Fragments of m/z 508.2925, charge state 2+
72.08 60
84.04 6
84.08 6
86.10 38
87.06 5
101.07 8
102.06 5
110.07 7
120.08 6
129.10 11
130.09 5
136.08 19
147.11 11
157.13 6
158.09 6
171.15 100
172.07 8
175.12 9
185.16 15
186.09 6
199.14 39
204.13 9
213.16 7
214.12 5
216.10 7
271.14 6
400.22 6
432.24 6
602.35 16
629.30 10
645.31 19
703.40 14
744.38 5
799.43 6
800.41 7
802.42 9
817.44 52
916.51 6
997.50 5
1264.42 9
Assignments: 147.11 (y_1 +K), 204.13 (y_2 +G), 432.24 (y_4 +S(fo)I), 602.35 (y_6 +GL), 703.40 (y_7 +T), 817.44 (y_8 +N), 916.51 (y_9 +V), 199.14 (b_2 +VV), 129.10 (y_1-H2O), 130.09 (y_1-NH3), 799.43 (y_8-H2O), 800.41 (y_8-NH3), 400.22 (y_8-H2O++), 171.15 (a_2), 214.12 (internal-VN), 216.10 (internal-NT), 72.08 (V immonium), 84.08 (K-NH3 immonium), 86.10 (L/I immonium), 87.06 (N immonium)
Putative peptide: VVNTGLS(fo)IGK [high, 85%]
Chemical formula: C44H78N12O15; Error: -0.5 ppm; Matched intensity: 70%; Cleavages seen: 7 of 9; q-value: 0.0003; Precursor neutral mass: 1014.570 Da; Residues the ladder does not order: G5-L6, S7-I8

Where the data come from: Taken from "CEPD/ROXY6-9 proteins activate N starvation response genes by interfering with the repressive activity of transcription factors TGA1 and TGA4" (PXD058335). Origin (species): Arabidopsis thaliana. Experimental condition: strain: Col-0; material: root; treatment: biotin 150 µM, 1 h; extract: streptavidin pull-down of biotinylated proteins. Digest: trypsin. Acquired on Q Exactive HF. These are deconvoluted peaks, so an ion of higher charge, the precursor included, can appear at its 1+ m/z.